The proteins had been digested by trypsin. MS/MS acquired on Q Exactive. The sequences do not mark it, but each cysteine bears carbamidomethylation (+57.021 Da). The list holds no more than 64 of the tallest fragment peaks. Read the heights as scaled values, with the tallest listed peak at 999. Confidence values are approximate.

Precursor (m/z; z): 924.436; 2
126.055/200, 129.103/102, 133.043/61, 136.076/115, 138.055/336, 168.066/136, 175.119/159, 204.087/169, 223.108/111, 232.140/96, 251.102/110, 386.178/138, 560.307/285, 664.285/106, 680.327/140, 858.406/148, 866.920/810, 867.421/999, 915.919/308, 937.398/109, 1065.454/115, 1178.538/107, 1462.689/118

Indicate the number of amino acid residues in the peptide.
A total of 16 residues.

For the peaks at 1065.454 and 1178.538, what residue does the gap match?
A gap of 113.084 fits leucine or isoleucine (L/I), residue mass 113.084.

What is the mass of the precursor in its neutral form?
The neutral mass is 1846.857 Da, from (m/z − 1.00728) × 2.

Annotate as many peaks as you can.
175.12 = y1+ +R; 232.14 = y2+ +G; 664.29 = y6+; 937.40 = y8+ +CI; 1065.45 = y9+ +Q; 1178.54 = y10+ +L; 1462.69 = y13+ +GNL; 866.92 = y15++ +NR; 386.18 = b3+ +DNR; 858.41 = y15-NH3++; 915.92 = precursor-NH3++; 133.04 = imm. C(cam); 867.42 = y15++ isotope

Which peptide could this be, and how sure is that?
DNRGNLLQCICTGNGR (prob. 99%)

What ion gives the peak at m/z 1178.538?
Assignment for m/z 1178.538: y10+, i.e. the last 10 residues (LQCICTGNGR), charge 1+.

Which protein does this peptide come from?
Fibronectin (FN1, Q28377), residues 250 to 265.

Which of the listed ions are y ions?
y1, y2, y6, y8, y9, y10, y13 and y15.